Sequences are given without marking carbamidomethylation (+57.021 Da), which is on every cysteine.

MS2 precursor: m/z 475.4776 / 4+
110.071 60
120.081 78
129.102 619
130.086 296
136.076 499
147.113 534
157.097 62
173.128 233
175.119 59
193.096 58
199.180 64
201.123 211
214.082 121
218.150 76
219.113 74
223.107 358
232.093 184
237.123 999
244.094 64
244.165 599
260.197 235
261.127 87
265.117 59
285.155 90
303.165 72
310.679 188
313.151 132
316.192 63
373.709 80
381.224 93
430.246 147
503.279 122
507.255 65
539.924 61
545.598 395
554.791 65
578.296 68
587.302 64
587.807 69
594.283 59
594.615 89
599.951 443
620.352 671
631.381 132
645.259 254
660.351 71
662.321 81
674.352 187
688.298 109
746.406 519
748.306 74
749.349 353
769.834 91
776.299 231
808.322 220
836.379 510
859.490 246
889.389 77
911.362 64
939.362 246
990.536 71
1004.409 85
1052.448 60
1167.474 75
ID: TYDRDNSGMIDKNELK (99%)
Modifications: none
Molecular formula: C78H127N23O30S
Intensity explained: 44%
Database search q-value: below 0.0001
Annotated peaks: 147.11 y1; 260.20 y2; 503.28 y4; 631.38 y5; 316.19 y5^2+; 746.41 y6; 373.71 y6^2+; 859.49 y7; 430.25 y7^2+; 990.54 y8; 507.26 y13^3+; 545.60 y14^3+; 599.95 y15^3+; 265.12 b2; 129.10 y1-H2O; 130.09 y1-NH3; 237.12 a2; 136.08 imm Y

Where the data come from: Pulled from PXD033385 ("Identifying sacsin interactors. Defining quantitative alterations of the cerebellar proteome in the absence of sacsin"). The study's record names Homo sapiens and Mus musculus. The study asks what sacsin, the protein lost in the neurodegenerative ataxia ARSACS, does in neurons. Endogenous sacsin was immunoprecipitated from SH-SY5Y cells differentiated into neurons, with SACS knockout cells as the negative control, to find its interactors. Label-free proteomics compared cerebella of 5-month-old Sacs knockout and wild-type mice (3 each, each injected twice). Experimental condition: strain: C57BL/6; material: cerebellum; genotype: wild type; extract: whole tissue lysate (8 M urea); method: Orbitrap Exploris 480. enzyme=trypsin. The fragmentation method was HCD.